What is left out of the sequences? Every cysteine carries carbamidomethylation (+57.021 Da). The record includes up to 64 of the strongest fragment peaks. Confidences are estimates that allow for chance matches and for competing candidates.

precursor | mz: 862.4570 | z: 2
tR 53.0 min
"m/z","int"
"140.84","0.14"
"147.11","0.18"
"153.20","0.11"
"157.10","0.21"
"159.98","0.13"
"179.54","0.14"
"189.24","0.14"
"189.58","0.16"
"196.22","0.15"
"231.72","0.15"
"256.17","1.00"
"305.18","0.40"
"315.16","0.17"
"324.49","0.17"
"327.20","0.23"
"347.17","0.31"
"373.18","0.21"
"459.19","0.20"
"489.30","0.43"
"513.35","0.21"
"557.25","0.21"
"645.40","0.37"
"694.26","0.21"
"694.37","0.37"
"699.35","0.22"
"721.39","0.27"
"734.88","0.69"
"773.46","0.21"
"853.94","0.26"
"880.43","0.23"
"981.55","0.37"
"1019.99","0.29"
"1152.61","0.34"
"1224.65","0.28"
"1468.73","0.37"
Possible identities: {"GVVASSAGNHAQGVALSAK": 0.99}
Mods: none
Monoisotopic mass: 1722.9013 Da
Precursor error: -1.1 ppm
Share of listed intensity explained: 58%
Bonds covered: 11 of 18
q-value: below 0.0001
From protein: Threonine ammonia-lyase (B9G79_13350, A0A1Z3NAI7)
Location: 71-89
Peaks accounted for:
* 147.11 = y1+ +K
* 305.18 = y3+ +SA
* 489.30 = y5+ +AL
* 645.40 = y7+ +GV
* 773.46 = y8+ +Q
* 981.55 = y10+ +HA
* 1152.61 = y12+ +GN
* 699.35 = y15++ +SSA
* 1468.73 = y16+ +A
* 734.88 = y16++
* 157.10 = b2+ +GV
* 256.17 = b3+ +V
* 327.20 = b4+ +A
* 880.43 = b10+
* 853.94 = parent-NH3++

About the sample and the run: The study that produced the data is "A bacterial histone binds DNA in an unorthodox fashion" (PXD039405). Recorded for this sample: organism: Bdellovibrio bacteriovorus; material: cells; extract: whole cell extract; method: Q Exactive, HCD, 120 min gradient. The proteins had been digested by trypsin. For these spectra the fragmentation method was HCD.